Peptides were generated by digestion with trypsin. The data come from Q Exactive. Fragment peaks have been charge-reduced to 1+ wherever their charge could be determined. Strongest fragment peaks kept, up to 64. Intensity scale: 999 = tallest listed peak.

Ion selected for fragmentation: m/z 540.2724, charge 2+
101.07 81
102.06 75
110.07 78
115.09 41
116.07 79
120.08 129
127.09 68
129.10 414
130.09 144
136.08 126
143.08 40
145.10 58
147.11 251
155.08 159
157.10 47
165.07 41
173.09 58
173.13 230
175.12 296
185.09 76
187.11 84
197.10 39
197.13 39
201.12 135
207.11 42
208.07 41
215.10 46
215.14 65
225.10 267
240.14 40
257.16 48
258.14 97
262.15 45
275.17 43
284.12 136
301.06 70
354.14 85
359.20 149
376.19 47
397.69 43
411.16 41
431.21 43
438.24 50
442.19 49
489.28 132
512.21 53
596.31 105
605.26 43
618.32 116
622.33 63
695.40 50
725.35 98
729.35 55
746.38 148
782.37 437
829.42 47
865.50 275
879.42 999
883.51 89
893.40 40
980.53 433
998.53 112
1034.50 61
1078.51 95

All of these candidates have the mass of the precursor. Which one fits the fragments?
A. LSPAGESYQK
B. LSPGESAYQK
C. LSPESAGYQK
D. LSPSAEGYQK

Answer B: LSPGESAYQK.

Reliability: 99%
Peaks accounted for:
879.42,y8
782.37,y7
129.10,y1-H2O
147.11,y1
173.13,a2
130.09,y1-NH3
284.12,int. PGE
201.12,b2
136.08,Imm-Y
596.31,y5
725.35,y6
258.14,y2-NH3
101.07,Imm-Q
102.06,Imm-E
438.24,y3
442.19,int. PGESA
257.16,y2-H2O
431.21,y8-H2O^2
275.17,y2
605.26,int. PGESAY